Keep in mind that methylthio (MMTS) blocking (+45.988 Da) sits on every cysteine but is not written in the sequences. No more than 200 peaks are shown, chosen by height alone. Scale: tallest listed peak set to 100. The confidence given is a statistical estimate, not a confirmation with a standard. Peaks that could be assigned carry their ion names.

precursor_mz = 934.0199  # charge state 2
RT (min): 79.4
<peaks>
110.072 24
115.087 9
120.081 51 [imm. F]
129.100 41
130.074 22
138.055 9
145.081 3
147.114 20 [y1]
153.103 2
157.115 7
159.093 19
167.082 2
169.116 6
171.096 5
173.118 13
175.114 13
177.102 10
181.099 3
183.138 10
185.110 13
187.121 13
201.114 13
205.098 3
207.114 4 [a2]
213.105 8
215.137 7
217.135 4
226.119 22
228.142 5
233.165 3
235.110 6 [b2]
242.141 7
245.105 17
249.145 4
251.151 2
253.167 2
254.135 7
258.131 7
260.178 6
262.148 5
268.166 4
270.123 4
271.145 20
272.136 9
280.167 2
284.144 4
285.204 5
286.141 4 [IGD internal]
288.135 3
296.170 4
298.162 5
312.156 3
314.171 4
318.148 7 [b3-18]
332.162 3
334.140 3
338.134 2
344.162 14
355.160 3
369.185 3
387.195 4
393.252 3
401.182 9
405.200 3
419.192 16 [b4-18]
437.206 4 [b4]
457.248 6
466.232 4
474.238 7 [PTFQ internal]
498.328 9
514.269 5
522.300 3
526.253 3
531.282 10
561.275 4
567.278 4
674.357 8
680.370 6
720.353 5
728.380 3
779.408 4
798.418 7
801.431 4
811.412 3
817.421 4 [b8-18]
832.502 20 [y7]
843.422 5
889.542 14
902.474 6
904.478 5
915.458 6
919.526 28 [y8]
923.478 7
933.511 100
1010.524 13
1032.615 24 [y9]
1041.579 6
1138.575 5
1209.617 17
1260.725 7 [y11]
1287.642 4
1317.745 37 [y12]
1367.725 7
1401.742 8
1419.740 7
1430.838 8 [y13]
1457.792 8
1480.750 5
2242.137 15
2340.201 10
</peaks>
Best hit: FSTTIGDIISPTFQIVK
Certainty: 99%
Runners-up: n/a
Monoisotopic mass: 1866.0139 Da
Cleavages seen: 8 of 16
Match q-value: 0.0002
Protein match: Uncharacterized protein (AOXY_G31627, A0AAD8FQP9)
Position in protein: 140-156
Neutral mass: 1866.025 Da
Residues the ladder does not order: F1-S2, D7-I8, P11-V16

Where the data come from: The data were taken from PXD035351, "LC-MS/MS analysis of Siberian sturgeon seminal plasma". The material is from Acipenser baerii. Protease: trypsin. Instrument for these spectra: Orbitrap Exploris 480.